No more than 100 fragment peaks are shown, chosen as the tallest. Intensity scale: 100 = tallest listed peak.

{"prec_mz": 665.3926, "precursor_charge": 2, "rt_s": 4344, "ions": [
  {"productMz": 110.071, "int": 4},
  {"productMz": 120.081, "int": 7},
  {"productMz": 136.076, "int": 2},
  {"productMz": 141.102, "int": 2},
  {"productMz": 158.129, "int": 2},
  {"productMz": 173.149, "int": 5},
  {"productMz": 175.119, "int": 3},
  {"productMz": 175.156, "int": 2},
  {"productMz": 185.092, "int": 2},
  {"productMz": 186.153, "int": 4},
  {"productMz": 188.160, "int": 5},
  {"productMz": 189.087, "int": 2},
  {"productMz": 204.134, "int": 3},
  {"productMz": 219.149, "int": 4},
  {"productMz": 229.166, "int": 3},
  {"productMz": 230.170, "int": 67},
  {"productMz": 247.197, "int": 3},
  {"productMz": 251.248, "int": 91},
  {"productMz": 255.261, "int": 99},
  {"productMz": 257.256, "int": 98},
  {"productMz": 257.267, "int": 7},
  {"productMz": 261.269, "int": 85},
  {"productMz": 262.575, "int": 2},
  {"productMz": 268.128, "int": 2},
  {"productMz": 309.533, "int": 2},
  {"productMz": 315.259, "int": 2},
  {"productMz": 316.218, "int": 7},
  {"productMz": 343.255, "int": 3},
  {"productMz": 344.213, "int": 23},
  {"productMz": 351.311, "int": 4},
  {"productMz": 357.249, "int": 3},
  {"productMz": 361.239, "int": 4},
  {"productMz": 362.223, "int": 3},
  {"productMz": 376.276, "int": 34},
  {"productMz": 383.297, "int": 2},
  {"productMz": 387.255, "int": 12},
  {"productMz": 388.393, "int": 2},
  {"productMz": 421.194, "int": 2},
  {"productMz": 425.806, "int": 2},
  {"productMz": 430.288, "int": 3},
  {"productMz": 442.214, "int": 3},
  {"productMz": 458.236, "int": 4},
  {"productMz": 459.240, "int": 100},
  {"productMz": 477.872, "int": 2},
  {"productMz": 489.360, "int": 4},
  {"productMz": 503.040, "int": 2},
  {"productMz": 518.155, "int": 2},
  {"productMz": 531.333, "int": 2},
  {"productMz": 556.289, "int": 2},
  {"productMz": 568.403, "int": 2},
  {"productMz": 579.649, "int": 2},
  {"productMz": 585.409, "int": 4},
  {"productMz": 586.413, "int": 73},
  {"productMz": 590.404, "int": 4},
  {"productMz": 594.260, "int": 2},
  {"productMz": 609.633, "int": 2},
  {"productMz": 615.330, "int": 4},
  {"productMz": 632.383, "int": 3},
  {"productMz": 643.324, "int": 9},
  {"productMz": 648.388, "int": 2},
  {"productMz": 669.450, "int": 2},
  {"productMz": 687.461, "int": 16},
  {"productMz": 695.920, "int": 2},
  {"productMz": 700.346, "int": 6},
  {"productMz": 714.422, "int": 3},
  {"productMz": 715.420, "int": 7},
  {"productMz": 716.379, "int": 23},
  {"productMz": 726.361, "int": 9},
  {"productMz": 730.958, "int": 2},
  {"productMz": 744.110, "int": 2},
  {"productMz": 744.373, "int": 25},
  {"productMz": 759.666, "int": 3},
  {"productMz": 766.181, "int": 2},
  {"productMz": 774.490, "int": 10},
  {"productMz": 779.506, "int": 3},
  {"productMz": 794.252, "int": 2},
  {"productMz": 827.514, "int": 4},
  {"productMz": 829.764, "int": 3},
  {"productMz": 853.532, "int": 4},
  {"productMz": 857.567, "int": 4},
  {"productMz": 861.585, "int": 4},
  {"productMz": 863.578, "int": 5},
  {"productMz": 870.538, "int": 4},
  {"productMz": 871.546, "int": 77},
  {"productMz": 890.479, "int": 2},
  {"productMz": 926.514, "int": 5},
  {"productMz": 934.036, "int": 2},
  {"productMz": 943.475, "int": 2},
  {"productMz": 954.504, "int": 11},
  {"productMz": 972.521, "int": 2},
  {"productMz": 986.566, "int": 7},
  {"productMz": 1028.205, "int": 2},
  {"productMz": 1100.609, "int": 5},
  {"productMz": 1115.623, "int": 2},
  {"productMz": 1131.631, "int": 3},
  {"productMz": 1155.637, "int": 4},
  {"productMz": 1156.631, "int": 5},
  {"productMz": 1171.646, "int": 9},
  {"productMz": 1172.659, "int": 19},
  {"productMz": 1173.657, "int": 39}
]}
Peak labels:
* 376.28 = y1
* 489.36 = y2
* 586.41 = y3
* 687.46 = y4
* 774.49 = y5
* 871.55 = y6
* 986.57 = y7
* 344.21 = b1
* 459.24 = b2
* 556.29 = b3
* 643.32 = b4
* 744.37 = b5
* 954.50 = b7
* 568.40 = y3-H2O
* 669.45 = y4-H2O
* 853.53 = y6-H2O
* 442.21 = b2-NH3
* 726.36 = b5-H2O
* 316.22 = a1
* 615.33 = a4
* 716.38 = a5
* 926.51 = a7
* 230.17 = whole tag
Peptide call: (tmt)-NDPSTPLK(tmt)
P(correct): 99%
Also possible: none
Molecular formula: C53[13C]8H102N12[15N]2O18
Calculated monoisotopic mass: 1328.7706 Da
Precursor error: +0.1 ppm
Bond coverage: 7 of 7
From protein: Actin-interacting protein 1 (MGAL_10B076930, A0A8B6HDB4)
Protein positions: 307-314
Species: Mytilus galloprovincialis

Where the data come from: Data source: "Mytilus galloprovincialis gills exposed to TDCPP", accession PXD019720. The analysed material came from Mytilus galloprovincialis. Conditions of this sample: run type: fraction series; material: gills; mixed conditions: control, solvent control (acetone) and TDCPP 10 µg/L at 7 and 28 days; extract: high pH reversed-phase peptide fraction; fraction: fraction 4. Peptides were generated by digestion with trypsin. Acquired on LTQ Orbitrap Elite.